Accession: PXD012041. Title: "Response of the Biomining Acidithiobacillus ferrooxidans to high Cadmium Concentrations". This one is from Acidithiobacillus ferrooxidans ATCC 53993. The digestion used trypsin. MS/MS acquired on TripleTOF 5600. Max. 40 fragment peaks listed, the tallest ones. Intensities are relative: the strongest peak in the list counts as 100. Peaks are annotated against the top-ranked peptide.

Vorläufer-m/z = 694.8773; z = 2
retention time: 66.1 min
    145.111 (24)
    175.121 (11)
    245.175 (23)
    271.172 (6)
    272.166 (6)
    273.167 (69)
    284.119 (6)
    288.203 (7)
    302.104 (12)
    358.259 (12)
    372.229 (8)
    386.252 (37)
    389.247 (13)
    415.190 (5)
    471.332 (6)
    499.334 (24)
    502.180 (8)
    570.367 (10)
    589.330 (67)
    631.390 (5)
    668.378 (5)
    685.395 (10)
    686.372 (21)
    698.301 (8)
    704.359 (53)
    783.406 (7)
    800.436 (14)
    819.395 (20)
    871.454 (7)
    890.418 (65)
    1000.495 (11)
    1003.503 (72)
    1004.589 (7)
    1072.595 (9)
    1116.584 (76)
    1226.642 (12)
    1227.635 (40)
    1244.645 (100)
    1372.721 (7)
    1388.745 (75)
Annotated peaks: 175.121 is y(1), 245.175 is a(1), 271.172 is y(2)-NH3, 273.167 is b(1), 288.203 is y(2), 358.259 is a(2), 372.229 is y(3)-NH3, 386.252 is b(2), 389.247 is y(3), 471.332 is a(3), 499.334 is b(3), 570.367 is b(4), 589.330 is y(5), 668.378 is b(5)-NH3, 685.395 is b(5), 686.372 is parent-NH3++, 704.359 is y(6), 783.406 is b(6)-NH3, 800.436 is b(6), 819.395 is y(7), 871.454 is b(7), 890.418 is y(8), 1000.495 is b(8), 1003.503 is y(9), 1116.584 is y(10), 1388.745 is parent
Call: (+144.10)-QIIADDAETLR [high, 99%]
Mods: an iTRAQ 4-plex tag on the N-terminus | Error: -2.0 ppm | Matched intensity: 75% | Bond coverage: 10 of 10 | Protein match: Molybdenum cofactor biosynthesis protein B (moaB, A0A2W1K1I7) | Species: Acidithiobacillus ferrooxidans | Order not shown by the fragments: none